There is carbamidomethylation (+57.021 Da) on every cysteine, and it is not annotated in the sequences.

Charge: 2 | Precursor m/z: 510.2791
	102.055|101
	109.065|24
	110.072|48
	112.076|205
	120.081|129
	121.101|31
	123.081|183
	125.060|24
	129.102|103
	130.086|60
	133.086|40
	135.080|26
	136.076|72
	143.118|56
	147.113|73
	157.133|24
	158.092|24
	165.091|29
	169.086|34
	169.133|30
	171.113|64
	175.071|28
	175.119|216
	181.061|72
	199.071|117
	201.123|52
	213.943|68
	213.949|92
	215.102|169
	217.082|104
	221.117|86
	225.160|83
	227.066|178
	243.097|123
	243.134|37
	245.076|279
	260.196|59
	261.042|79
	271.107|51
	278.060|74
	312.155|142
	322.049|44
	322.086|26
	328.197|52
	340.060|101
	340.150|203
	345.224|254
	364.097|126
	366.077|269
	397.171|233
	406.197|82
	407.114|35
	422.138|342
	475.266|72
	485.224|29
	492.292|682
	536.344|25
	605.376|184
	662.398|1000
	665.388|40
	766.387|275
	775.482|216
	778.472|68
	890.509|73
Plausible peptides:
* EDIGLFGLR (99%)
Modified residues: none | Elemental formula: C46H74N12O14 | Monoisotopic mass: 1018.5447 Da | Peptide ends: one end was not made by the enzyme | Residues the ladder does not order: G7-L8
Fragment matches: 102.055 is a1, 120.081 is imm. F, 143.118 is IG-28 internal, 158.092 is y1-17, 171.113 is IG internal, 175.119 is y1, 217.082 is a2, 227.066 is b2-18, 245.076 is b2, 328.197 is y3-17, 340.150 is b3-18, 345.224 is y3, 397.171 is b4-18, 475.266 is y4-17, 492.292 is y4, 605.376 is y5, 662.398 is y6, 775.482 is y7, 890.509 is y8

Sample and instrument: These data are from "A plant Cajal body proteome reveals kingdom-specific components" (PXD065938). The sample originates from Nicotiana benthamiana. Proteolysis was carried out with trypsin. These are deconvoluted peaks, so an ion of higher charge, the precursor included, can appear at its 1+ m/z.